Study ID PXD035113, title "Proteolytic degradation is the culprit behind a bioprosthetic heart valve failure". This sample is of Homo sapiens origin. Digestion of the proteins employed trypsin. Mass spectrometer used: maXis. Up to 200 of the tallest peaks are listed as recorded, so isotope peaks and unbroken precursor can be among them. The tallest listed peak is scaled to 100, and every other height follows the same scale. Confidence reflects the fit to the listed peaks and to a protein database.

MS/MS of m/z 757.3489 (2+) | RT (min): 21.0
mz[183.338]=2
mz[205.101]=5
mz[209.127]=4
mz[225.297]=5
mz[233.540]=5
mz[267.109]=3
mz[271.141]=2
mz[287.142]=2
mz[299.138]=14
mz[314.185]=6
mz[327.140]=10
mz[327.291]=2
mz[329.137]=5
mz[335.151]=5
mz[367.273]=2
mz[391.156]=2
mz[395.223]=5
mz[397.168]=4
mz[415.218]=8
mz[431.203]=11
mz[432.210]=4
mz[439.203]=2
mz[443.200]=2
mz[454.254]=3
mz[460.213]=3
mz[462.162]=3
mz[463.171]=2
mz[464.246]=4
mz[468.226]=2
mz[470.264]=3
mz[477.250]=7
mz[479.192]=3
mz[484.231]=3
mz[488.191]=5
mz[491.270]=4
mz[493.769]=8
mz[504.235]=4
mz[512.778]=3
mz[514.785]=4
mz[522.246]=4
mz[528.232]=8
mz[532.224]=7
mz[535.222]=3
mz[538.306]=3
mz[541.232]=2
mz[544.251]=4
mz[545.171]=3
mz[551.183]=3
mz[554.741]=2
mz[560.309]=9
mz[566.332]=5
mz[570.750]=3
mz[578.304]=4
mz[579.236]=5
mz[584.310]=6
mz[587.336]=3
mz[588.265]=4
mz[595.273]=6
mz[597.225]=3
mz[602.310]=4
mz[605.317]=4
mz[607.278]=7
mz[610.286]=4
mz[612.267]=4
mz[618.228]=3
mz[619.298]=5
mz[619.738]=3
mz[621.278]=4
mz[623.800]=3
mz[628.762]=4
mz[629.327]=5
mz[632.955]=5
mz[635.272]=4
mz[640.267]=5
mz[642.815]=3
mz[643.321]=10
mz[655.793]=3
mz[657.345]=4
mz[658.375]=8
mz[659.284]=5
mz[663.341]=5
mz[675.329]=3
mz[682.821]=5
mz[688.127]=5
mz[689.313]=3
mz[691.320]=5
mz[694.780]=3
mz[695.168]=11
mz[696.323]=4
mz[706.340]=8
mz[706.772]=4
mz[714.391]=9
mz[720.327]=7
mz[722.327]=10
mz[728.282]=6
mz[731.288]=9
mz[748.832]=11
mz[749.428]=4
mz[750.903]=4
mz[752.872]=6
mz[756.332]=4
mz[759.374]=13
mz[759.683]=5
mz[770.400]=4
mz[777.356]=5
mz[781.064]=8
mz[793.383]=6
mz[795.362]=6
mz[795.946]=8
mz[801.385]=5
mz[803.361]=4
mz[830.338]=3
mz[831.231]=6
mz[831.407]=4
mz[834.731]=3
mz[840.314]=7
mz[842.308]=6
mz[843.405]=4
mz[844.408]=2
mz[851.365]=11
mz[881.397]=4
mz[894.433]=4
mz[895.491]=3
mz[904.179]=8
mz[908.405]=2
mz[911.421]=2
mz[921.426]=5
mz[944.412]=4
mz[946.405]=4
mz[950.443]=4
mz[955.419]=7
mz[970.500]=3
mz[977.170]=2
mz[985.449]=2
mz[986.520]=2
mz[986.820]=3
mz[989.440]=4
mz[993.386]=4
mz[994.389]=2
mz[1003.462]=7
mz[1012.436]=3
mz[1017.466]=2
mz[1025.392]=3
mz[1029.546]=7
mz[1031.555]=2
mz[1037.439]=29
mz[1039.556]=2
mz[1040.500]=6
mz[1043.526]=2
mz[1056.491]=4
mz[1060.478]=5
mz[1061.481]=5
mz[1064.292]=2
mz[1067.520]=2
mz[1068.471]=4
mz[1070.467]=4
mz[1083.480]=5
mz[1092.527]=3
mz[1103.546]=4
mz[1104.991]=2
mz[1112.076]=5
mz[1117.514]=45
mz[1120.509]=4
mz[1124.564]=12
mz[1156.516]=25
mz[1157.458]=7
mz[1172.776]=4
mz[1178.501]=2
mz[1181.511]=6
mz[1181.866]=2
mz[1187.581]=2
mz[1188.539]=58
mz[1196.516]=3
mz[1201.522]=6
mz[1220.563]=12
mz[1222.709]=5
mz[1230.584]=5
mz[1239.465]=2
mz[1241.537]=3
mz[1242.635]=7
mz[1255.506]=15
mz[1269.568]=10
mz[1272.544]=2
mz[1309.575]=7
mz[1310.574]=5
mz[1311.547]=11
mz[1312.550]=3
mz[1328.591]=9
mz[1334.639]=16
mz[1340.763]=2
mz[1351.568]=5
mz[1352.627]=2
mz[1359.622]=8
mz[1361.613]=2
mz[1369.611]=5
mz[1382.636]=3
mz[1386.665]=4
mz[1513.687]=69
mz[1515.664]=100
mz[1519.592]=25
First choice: GKQYWEYQFQH
Reliability: leaning, 70%
Neutral mass: 1512.683 Da
Peak annotations: 267.109 y2-NH3; 314.185 b3; 431.203 y3; 432.210 y3 iso1; 460.213 b4-NH3; 477.250 b4; 607.278 b9-NH3²⁺; 655.793 y9-H2O²⁺; 720.327 y10-NH3²⁺; 722.327 y5; 748.832 precursor-NH3²⁺; 851.365 y6; 955.419 b7; 1037.439 y7; 1083.480 b8; 1311.547 y9-NH3; 1312.550 y9-NH3 iso1; 1328.591 y9; 1513.687 precursor